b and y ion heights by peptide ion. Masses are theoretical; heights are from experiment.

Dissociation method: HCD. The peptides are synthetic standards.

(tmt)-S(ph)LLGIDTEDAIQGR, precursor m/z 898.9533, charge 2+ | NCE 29
175.1190	29	y1
360.1990	16	y3
397.1686	49	b1
544.3202	100	y5
623.3367	48	b3
680.3582	18	b4
793.4422	32	b5
908.4692	39	b6
1004.4644	34	y9
1117.5483	18	y10
1174.5698	61	y11
1287.6539	15	y12
1324.6235	16	b10
1400.7380	18	y13

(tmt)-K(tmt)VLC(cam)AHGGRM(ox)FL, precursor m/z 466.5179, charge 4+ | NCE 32
132.1019	10	y1
279.1703	2	y2
294.2177	6	b1++
343.7519	14	b2++
389.9073	20	b6+++
400.2939	45	b3++
408.9144	6	b7+++
417.2080	8	y7++
427.9216	5	b8+++
479.9553	6	b9+++
480.3093	90	b4++
515.8278	100	b5++
528.9671	3	b10+++
584.3572	5	b6++
639.3283	4	y5
641.3787	2	b8++
696.3497	31	y6
833.4087	4	y7

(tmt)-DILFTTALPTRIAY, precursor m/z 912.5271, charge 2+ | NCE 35
182.0812	3	y1
253.1183	2	y2
345.1971	100	b1
458.2812	58	b2
522.3035	10	y4
571.3653	47	b3
623.3511	2	y5
718.4337	21	b4
720.4039	20	y6
729.9295	17	b11++
786.4716	5	b12++
819.4814	9	b5
821.9901	7	b13++
833.4880	7	y7
904.5251	9	y8
920.5291	8	b6
991.5662	14	b7
1005.5728	9	y9
1104.6503	13	b8
1106.6205	14	y10
1253.6888	16	y11
1366.7729	9	y12
1479.8569	4	y13

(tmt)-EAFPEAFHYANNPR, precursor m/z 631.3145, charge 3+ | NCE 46
175.1190	42	y1
272.1717	18	y2
359.2128	43	b1
386.2146	3	y3
430.2499	74	b2
436.2121	2	y7++
500.2576	6	y4
571.2947	26	y5
577.3184	100	b3
674.3711	4	b4
734.3580	37	y6
803.4137	35	b5
871.4169	10	y7
874.4508	15	b6
1018.4854	2	y8
1021.5192	7	b7
1089.5225	2	y9
1315.6178	2	y11

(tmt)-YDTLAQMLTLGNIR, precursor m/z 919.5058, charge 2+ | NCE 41
175.1190	69	y1
288.2030	14	y2
393.2336	25	b1
402.2459	4	y3
459.2674	16	y4
508.2605	100	b2
572.3515	13	y5
609.3082	57	b3
673.3992	13	y6
722.3922	60	b4
723.3927	9	y13++
786.4832	11	y7
793.4293	46	b5
917.5237	11	y8
921.4879	68	b6
1045.5823	13	y9
1052.5284	28	b7
1116.6194	24	y10
1165.6124	6	b8
1229.7035	12	y11
1266.6602	3	b9
1330.7511	33	y12
1445.7781	12	y13
1663.8927	5	b13